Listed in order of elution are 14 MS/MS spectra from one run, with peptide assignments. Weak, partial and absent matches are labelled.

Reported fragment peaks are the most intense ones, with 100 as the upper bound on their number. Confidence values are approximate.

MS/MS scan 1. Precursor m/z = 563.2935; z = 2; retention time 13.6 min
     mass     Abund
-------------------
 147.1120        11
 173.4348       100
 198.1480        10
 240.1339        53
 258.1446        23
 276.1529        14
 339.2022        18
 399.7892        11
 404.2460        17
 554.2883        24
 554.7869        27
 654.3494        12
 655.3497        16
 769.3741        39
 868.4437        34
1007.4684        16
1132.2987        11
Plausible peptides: {"EKVDSYKEK": 0.99}
Mods: none
Chemical formula: C49H80N12O18
Calculated mass: 1124.5714 Da
Precursor error: +1.0 ppm
Bonds covered: 6 of 8
What each peak is: 147.1120 y1, 240.1339 b2-H2O, 258.1446 b2, 276.1529 y2, 339.2022 b3-H2O, 404.2460 y3, 554.2883 precursor-H2O++, 554.7869 precursor-NH3++, 654.3494 y5, 769.3741 y6, 868.4437 y7

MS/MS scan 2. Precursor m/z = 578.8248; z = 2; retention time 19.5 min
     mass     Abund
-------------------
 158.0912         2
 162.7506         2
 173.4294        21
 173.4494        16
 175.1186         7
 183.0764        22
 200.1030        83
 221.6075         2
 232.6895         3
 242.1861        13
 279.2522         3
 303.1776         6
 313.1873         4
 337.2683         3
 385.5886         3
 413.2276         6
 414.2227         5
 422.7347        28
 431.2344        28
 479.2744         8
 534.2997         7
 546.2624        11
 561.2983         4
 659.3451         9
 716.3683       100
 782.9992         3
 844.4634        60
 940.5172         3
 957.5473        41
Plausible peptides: {"AQIKGLDQAGR": 0.50, "AQLKGLDQAGR": 0.50}
The sequence fits with Ile and with Leu.
What each peak is (best match): 158.0912 y1-NH3, 175.1186 y1, 183.0764 b2-NH3, 200.1030 b2, 242.1861 int(IK), 303.1776 y3, 313.1873 b3, 413.2276 y4-H2O, 414.2227 y8-NH3++, 422.7347 y8++, 431.2344 y4, 479.2744 y9++, 534.2997 y10-H2O++, 546.2624 y5, 659.3451 y6, 716.3683 y7, 844.4634 y8, 940.5172 y9-NH3, 957.5473 y9

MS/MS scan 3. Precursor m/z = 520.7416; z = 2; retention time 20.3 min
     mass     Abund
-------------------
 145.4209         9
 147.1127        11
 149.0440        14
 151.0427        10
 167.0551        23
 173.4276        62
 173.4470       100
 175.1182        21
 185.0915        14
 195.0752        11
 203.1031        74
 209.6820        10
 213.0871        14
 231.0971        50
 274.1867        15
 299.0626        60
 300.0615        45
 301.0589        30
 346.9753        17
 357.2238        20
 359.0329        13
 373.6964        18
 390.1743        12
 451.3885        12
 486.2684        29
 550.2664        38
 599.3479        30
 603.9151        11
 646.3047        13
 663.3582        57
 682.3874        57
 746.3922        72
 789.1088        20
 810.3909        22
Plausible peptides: {"TEM(ox)LEM(ox)VR": 0.99}
Mods: oxidation on M3 and oxidation on M6
Chemical formula: C41H73N11O16S2
Calculated mass: 1039.4678 Da
Precursor error: +0.8 ppm
Bonds covered: 5 of 7
What each peak is: 175.1182 y1, 203.1031 a2, 213.0871 b2-H2O, 231.0971 b2, 274.1867 y2, 357.2238 y3-CH4SO, 486.2684 y4-CH4SO, 550.2664 y4, 599.3479 y5-CH4SO, 663.3582 y5, 810.3909 y6

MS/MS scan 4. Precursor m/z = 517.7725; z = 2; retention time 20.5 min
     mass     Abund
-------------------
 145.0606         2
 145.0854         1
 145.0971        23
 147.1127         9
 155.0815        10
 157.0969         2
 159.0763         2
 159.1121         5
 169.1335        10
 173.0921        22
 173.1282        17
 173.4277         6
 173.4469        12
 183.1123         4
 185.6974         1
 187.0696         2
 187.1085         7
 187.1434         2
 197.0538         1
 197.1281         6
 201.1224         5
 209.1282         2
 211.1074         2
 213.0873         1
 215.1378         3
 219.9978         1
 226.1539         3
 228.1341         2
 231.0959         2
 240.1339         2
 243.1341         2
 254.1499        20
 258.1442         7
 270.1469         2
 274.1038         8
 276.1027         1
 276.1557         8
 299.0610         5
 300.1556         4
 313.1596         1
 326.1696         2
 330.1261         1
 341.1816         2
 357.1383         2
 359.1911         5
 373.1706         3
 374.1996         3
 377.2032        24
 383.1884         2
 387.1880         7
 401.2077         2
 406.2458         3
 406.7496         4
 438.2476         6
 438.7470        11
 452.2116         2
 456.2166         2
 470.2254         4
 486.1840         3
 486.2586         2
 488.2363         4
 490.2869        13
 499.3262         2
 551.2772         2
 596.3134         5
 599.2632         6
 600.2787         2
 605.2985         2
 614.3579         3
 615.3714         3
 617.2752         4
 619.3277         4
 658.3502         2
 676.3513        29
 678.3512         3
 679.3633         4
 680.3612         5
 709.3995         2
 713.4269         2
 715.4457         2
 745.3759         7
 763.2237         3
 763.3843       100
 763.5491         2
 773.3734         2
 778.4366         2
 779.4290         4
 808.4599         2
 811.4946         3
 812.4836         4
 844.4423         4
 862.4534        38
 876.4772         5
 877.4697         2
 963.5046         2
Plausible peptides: {"ATVSGELTEK": 0.99}
Mods: none
Chemical formula: C43H75N11O18
Calculated mass: 1033.5292 Da
Precursor error: +1.2 ppm
Bonds covered: 9 of 9
What each peak is: 145.0606 int(SG), 145.0971 a2, 147.1127 y1, 155.0815 b2-H2O, 159.0763 int(GE-CO), 159.1121 int(VS-CO), 173.0921 b2, 173.1282 int(TV-CO), 183.1123 int(TV-H2O), 187.0696 int(GE), 187.1085 int(VS), 187.1434 int(LT-CO), 197.1281 int(LT-H2O), 201.1224 int(TV), 213.0873 int(TE-H2O), 215.1378 int(LT), 231.0959 int(TE), 243.1341 int(EL), 254.1499 b3-H2O, 258.1442 y2-H2O, 274.1038 int(SGE), 276.1557 y2, 300.1556 int(GEL), 341.1816 b4-H2O, 359.1911 b4, 373.1706 int(VSGE), 377.2032 y3, 387.1880 int(SGEL), 490.2869 y4, 619.3277 y5, 676.3513 y6, 745.3759 y7-H2O, 763.3843 y7, 844.4423 y8-H2O, 862.4534 y8, 963.5046 y9

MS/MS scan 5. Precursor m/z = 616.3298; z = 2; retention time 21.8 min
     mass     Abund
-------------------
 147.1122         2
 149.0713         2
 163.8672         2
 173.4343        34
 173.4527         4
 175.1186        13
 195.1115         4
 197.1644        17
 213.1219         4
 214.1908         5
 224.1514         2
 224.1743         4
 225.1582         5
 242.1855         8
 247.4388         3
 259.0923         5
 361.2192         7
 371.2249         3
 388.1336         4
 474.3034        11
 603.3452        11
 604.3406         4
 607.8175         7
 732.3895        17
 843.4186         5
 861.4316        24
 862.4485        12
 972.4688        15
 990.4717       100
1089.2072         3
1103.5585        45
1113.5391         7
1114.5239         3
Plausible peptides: {"KIEEEELSVR": 0.99}
Mods: none
Chemical formula: C52H90N14O20
Calculated mass: 1230.6456 Da
Precursor error: -0.4 ppm
Bonds covered: 8 of 9
What each peak is: 175.1186 y1, 214.1908 a2, 224.1743 b2-H2O, 225.1582 b2-NH3, 242.1855 b2, 259.0923 int(EE), 361.2192 y3, 371.2249 b3, 388.1336 int(EEE), 474.3034 y4, 603.3452 y5, 607.8175 precursor-NH3++, 732.3895 y6, 843.4186 y7-H2O, 861.4316 y7, 972.4688 y8-H2O, 990.4717 y8, 1103.5585 y9

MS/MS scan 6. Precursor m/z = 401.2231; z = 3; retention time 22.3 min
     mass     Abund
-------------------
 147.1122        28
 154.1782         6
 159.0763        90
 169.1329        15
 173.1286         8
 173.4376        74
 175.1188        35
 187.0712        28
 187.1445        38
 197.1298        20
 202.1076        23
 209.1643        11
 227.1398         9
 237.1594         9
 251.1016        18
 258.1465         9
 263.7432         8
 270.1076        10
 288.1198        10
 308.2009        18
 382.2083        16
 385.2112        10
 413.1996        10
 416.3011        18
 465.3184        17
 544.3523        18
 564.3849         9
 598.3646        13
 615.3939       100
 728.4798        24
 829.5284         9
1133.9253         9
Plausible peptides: {"DADATIAQIKR": 0.99}
Mods: none
Chemical formula: C50H88N16O18
Calculated mass: 1200.6463 Da
Precursor error: +1.0 ppm
Bonds covered: 7 of 10
What each peak is: 159.0763 a2, 175.1188 y1, 187.0712 b2, 270.1076 int(DAT-H2O), 288.1198 int(DAT), 308.2009 y5++, 416.3011 y3, 544.3523 y4, 598.3646 y5-NH3, 615.3939 y5, 728.4798 y6, 829.5284 y7

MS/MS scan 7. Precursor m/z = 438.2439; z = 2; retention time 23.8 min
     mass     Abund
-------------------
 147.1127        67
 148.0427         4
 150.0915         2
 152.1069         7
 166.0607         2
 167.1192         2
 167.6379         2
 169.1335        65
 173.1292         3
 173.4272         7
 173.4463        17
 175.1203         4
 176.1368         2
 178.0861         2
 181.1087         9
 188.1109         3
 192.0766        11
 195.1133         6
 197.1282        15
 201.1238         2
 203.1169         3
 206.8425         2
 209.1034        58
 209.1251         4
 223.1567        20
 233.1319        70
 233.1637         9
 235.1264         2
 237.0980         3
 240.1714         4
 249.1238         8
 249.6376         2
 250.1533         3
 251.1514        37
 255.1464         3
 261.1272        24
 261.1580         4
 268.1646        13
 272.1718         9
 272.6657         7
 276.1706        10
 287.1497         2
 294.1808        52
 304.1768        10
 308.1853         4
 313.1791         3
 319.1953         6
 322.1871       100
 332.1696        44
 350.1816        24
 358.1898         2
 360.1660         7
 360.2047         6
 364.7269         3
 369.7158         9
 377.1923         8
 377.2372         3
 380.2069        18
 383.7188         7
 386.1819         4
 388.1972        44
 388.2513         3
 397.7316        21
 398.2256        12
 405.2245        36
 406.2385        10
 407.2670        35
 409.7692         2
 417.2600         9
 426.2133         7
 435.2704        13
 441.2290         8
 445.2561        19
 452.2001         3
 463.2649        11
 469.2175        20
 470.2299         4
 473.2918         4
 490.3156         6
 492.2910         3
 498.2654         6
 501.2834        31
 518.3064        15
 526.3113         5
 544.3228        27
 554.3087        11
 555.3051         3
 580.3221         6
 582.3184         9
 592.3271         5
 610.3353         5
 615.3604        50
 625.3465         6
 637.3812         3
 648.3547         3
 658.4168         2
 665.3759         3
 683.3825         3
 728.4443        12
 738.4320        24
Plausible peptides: {"M(ox)LAHLFK": 0.99}
Mods: oxidation on M1
Chemical formula: C41H66N10O9S
Calculated mass: 874.4735 Da
Precursor error: -0.3 ppm
Bonds covered: 6 of 6
What each peak is: 147.1127 y1, 197.1282 b2-CH4SO, 233.1319 a2, 261.1272 b2, 268.1646 b3-CH4SO, 272.6657 y4++, 276.1706 y2-H2O, 294.1808 y2, 308.1853 y5++, 322.1871 int(LAH), 364.7269 y6++, 405.2245 b4-CH4SO, 407.2670 y3, 435.2704 int(LAHL), 441.2290 a4, 469.2175 b4, 518.3064 b5-CH4SO, 526.3113 y4-H2O, 544.3228 y4, 615.3604 y5, 665.3759 b6-CH4SO, 728.4443 y6

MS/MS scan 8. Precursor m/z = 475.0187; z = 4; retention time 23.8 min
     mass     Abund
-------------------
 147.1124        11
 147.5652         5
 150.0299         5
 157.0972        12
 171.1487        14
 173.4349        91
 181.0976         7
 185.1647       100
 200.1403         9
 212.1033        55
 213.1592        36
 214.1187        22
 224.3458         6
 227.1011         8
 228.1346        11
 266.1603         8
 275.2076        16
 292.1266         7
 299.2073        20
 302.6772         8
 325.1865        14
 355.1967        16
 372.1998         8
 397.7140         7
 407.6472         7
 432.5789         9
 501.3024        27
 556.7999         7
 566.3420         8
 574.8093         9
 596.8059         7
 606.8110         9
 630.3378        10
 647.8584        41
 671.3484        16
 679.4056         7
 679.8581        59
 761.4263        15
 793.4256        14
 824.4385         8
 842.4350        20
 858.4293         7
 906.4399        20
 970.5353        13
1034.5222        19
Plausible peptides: {"IVVGGIPNIKGNSM(ox)PEKK": 0.90}
Mods: oxidation on M14
Chemical formula: C83H145N23O25S
Calculated mass: 1896.0503 Da
Precursor error: -2.4 ppm
Bonds covered: 8 of 17
What each peak is: 147.1124 y1, 185.1647 a2, 213.1592 b2, 214.1187 int(VGG), 228.1346 int(GGI), 275.2076 y2, 299.2073 int(IKG), 325.1865 int(IPN), 355.1967 int(PEK), 501.3024 y4, 647.8584 y12-CH4SO++, 671.3484 y12-NH3++, 679.8581 y12++, 761.4263 y15-CH4SO++, 793.4256 y15++, 842.4350 y8-CH4SO, 906.4399 y8, 970.5353 y9-CH4SO, 1034.5222 y9

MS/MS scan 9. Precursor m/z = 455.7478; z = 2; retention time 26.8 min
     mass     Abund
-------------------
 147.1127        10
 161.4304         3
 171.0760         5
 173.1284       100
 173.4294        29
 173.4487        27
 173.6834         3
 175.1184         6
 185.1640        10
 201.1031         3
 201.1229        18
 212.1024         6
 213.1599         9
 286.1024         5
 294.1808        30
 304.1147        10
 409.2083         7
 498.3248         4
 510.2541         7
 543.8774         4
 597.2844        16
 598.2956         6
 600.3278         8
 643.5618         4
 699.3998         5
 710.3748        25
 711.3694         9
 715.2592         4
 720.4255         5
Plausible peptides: {"SIISTDFK": 0.99}
Mods: none
Chemical formula: C41H67N9O14
Calculated mass: 909.4807 Da
Precursor error: +0.3 ppm
Bonds covered: 6 of 7
What each peak is: 147.1127 y1, 173.1284 a2, 201.1229 b2, 286.1024 int(STD-H2O), 294.1808 y2, 304.1147 int(STD), 409.2083 y3, 510.2541 y4, 597.2844 y5, 710.3748 y6

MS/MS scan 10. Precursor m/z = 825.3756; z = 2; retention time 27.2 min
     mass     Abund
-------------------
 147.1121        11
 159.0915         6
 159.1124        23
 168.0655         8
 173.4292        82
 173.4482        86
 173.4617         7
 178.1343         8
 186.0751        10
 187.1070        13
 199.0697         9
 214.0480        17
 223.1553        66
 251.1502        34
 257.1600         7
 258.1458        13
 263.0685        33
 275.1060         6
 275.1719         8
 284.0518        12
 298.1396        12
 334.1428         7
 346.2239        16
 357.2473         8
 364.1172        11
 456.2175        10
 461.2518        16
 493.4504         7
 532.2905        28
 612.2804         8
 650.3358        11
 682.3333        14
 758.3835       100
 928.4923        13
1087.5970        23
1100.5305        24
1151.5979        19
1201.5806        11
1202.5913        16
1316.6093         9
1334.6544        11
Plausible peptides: {"SVM(ox)DTGDGLPEAWQK": 0.99}
Mods: oxidation on M3
Chemical formula: C70H108N18O26S
Calculated mass: 1648.7403 Da
Precursor error: -2.2 ppm
Bonds covered: 10 of 14
What each peak is: 147.1121 y1, 159.0915 immonium W, 159.1124 a2, 187.1070 b2, 257.1600 y2-H2O, 258.1458 y2-NH3, 275.1719 y2, 298.1396 int(PEA), 334.1428 b3, 364.1172 int(M(ox)DT), 461.2518 y3, 532.2905 y4, 612.2804 int(PEAWQ), 758.3835 y6, 928.4923 y8, 1100.5305 y10, 1201.5806 y11, 1202.5913 y11 M+1, 1316.6093 y12

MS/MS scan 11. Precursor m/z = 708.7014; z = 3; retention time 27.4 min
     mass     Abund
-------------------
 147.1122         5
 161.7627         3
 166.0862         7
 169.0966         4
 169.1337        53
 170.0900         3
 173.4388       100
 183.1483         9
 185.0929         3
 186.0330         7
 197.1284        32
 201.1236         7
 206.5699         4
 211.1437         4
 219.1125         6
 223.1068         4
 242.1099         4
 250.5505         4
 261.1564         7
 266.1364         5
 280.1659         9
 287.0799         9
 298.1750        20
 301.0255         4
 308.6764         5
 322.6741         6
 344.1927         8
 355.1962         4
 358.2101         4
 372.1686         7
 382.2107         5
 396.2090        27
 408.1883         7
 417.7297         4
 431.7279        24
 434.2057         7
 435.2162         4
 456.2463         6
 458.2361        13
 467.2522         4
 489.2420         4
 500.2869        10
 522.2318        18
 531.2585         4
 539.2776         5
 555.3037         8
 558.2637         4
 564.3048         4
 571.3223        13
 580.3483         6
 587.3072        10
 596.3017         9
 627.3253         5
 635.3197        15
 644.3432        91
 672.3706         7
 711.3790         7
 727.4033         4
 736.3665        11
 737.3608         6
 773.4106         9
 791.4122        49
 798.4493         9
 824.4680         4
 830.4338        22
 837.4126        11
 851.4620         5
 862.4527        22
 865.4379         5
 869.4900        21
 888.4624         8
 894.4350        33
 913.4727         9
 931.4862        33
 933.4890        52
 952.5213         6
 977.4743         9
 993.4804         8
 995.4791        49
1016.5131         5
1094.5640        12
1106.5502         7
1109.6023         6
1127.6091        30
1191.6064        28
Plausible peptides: {"KM(ox)SAPIFAAPVTGTTLNM(ox)GGK": 0.99}
Mods: oxidation on M2 and oxidation on M18
Chemical formula: C92H154N24O29S2
Calculated mass: 2123.0755 Da
Precursor error: +3.2 ppm
Bonds covered: 16 of 20
What each peak is: 147.1122 y1, 169.0966 int(AP), 169.1337 int(PV-CO), 183.1483 int(PI-CO), 197.1284 int(PV), 201.1236 int(VT), 211.1437 int(PI), 219.1125 int(FA), 261.1564 y3, 266.1364 b5++, 280.1659 int(PVT-H2O), 298.1750 int(PVT), 322.6741 b6++, 344.1927 y4-CH4SO, 355.1962 int(PVTG), 358.2101 int(PIF), 396.2090 b7++, 408.1883 y4, 431.7279 b8++, 434.2057 b4, 456.2463 int(PVTGT), 458.2361 b9-H2O++, 467.2522 b9++, 489.2420 y10-H2O++, 500.2869 int(PIFAA), 522.2318 y5, 531.2585 b5, 564.3048 y12-CH4SO++, 571.3223 y6-CH4SO, 580.3483 b6-CH4SO, 587.3072 y12-H2O++, 596.3017 y12++, 627.3253 b6-NH3, 635.3197 y6, 644.3432 b6, 672.3706 y7-CH4SO, 736.3665 y7, 773.4106 b7-H2O, 791.4122 b7, 798.4493 b8-CH4SO, 830.4338 y9-CH4SO, 837.4126 y8, 862.4527 b8, 869.4900 b9-CH4SO, 894.4350 y9, 931.4862 y10-CH4SO, 933.4890 b9, 977.4743 y10-H2O, 995.4791 y10, 1094.5640 y11, 1127.6091 y12-CH4SO, 1191.6064 y12

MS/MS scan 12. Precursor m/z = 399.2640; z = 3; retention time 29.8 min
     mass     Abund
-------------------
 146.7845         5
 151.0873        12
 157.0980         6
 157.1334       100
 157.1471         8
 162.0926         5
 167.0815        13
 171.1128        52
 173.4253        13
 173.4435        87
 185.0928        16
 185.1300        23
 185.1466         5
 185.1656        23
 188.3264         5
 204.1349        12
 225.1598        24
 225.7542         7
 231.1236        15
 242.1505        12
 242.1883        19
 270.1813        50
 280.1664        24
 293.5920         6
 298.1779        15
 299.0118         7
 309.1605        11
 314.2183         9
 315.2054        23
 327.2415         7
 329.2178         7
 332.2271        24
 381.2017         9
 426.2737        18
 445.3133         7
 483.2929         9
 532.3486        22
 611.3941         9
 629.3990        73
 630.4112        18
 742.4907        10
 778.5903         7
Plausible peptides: {"AIGLVIPSLKGK": 0.99}
Mods: none
Chemical formula: C56H102N14O14
Calculated mass: 1194.7700 Da
Precursor error: +0.1 ppm
Bonds covered: 8 of 11
What each peak is: 157.1334 a2, 185.1300 b2, 204.1349 y2, 242.1505 b3, 270.1813 int(GLV), 280.1664 int(IPS-H2O), 298.1779 int(IPS), 314.2183 y3-H2O, 315.2054 y6++, 329.2178 int(SLK), 332.2271 y3, 426.2737 int(PSLK), 445.3133 y4, 483.2929 int(PSLKG), 532.3486 y5, 611.3941 y6-H2O, 629.3990 y6, 742.4907 y7

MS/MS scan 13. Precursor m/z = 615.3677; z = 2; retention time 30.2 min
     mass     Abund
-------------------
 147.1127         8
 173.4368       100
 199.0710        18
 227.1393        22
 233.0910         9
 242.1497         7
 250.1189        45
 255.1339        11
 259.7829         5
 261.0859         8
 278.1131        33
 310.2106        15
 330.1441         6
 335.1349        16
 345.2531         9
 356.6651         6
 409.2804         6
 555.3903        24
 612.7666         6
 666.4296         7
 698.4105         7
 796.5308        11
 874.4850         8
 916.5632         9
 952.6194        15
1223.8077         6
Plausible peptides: {"NYGVLQPIVVK": 0.99}
Mods: none
Chemical formula: C58H96N14O15
Calculated mass: 1228.7180 Da
Precursor error: +2.3 ppm
Bonds covered: 6 of 10
What each peak is: 147.1127 y1, 242.1497 int(LQ), 250.1189 a2, 261.0859 b2-NH3, 278.1131 b2, 310.2106 int(PIV), 335.1349 b3, 345.2531 y3, 409.2804 int(PIVV), 555.3903 y5, 796.5308 y7, 952.6194 y9

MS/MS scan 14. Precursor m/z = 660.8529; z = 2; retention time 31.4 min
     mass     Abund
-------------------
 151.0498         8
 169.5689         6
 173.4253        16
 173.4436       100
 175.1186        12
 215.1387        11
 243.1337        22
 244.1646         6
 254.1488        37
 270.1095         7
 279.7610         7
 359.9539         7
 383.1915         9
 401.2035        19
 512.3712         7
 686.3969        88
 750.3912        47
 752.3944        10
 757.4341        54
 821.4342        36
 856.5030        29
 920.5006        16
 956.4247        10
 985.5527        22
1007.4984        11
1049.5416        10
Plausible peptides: {"GTIEVAPLAFM(ox)R": 0.90}
Mods: oxidation on M11
Chemical formula: C59H97N15O17S
Calculated mass: 1319.6908 Da
Precursor error: +0.4 ppm
Bonds covered: 5 of 11
What each peak is: 175.1186 y1, 244.1646 a3, 254.1488 b3-H2O, 383.1915 b4-H2O, 401.2035 b4, 686.3969 y6-CH4SO, 750.3912 y6, 757.4341 y7-CH4SO, 821.4342 y7, 856.5030 y8-CH4SO, 920.5006 y8, 1049.5416 y9

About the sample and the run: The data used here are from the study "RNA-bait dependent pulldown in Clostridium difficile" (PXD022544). Biological source: Clostridioides difficile 630. Experimental condition: strain: 630; material: cell lysate; extract: RNA-bait pull-down eluate (streptavidin beads). Protease used: trypsin. MS2 spectra: HCD, acquired on Orbitrap Fusion.